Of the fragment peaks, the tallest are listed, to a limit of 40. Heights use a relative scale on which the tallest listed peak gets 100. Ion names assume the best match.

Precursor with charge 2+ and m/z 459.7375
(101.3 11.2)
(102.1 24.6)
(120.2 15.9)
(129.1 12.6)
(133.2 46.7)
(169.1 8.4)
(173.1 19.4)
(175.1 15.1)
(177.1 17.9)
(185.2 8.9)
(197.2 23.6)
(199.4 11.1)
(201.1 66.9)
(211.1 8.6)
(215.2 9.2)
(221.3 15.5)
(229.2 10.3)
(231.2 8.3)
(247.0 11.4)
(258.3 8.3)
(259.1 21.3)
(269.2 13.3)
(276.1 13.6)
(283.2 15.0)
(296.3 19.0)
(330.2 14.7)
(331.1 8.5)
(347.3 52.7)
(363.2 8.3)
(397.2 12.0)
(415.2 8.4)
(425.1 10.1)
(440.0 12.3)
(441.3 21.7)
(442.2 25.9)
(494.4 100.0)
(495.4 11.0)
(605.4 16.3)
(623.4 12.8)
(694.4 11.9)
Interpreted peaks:
175.1  y1
347.3  y3
494.4  y4
623.4  y5
694.4  y6
296.3  b3
197.2  a2
120.2  immonium F
495.4  y4 isotope
Assignment: [-17.0265]-QIAEFATR [secure, 99%]
Modified residues: cyclisation to pyroglutamate on the N-terminus
Elemental formula: C41H63N11O13
Calculated mass: 917.4607 Da
From protein: Dihydrolipoyllysine-residue succinyltransferase component of 2-oxoglutarate dehydrogenase complex (DR_0083, Q9RY67)
Organism: Deinococcus radiodurans
Precursor neutral mass: 917.460 Da
Residues the ladder does not order: Q1-I2, A6-T7

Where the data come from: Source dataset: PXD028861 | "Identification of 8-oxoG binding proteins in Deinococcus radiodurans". The biological source of the sample is Deinococcus radiodurans R1 = ATCC 13939 = DSM 20539. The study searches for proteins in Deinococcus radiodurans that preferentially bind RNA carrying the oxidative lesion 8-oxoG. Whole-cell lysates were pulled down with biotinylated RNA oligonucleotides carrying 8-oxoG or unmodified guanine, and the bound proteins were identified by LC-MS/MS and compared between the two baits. The sample: strain: R1 (ATCC 13939); material: whole-cell lysate; genotype: wild type; treatment: 8-oxoG-modified RNA bait; medium: TGY; time: harvested at OD600 0.8; extract: RNA affinity pull-down eluate. Digested with trypsin. Fragment ions were generated by HCD. MS2 resolution: low (0.5 m/z tolerance).